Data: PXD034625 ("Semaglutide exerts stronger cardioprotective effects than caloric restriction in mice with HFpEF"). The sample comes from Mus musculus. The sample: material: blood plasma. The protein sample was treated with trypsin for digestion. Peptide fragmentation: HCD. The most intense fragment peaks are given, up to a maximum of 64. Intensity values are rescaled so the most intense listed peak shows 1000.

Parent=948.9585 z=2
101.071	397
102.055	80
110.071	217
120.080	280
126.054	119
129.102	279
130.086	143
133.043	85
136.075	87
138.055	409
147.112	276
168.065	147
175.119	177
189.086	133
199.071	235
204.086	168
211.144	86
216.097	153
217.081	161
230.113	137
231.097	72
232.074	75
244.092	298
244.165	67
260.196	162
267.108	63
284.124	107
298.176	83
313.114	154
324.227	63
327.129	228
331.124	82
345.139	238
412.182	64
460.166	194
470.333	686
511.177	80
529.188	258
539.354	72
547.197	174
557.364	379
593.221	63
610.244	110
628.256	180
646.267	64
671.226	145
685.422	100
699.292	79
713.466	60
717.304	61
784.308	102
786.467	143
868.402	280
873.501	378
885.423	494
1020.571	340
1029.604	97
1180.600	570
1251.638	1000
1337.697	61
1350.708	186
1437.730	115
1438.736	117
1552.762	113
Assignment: DTQDSVAC[+57.0215]FSTQSPLLK (firm)
Theoretical neutral mass: 1895.8935 Da
Bonds covered: 14 of 16
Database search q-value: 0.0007
From protein: Vitamin D-binding protein (Gc, P21614)
Taxon: Mus musculus
Precursor neutral mass: 1895.902 Da
Peptide ends: one end was not made by the enzyme
Interpreted peaks: 101.071 (imm. Q), 120.080 (imm. F), 129.102 (y1-H2O), 130.086 (y1-NH3), 133.043 (imm. C(cam)), 147.112 (y1), 189.086 (a2), 199.071 (b2-H2O), 211.144 (PL internal), 216.097 (QS internal), 217.081 (b2), 230.113 (TQ internal), 232.074 (AC[+57.0215] internal), 244.092 (QD internal), 260.196 (y2), 298.176 (SPL internal), 313.114 (QDS-H2O internal), 324.227 (PLL internal), 327.129 (b3-H2O), 331.124 (QDS internal), 345.139 (b3), 460.166 (b4), 470.333 (y4), 529.188 (b5-H2O), 539.354 (y5-H2O), 547.197 (b5), 557.364 (y5), 628.256 (b6-H2O), 646.267 (b6), 685.422 (y6), 699.292 (b7-H2O), 717.304 (b7), 786.467 (y7), 873.501 (y8), 1020.571 (y9), 1180.600 (y10), 1251.638 (y11), 1350.708 (y12), 1437.730 (y13), 1438.736 (y13 M+1), 1552.762 (y14)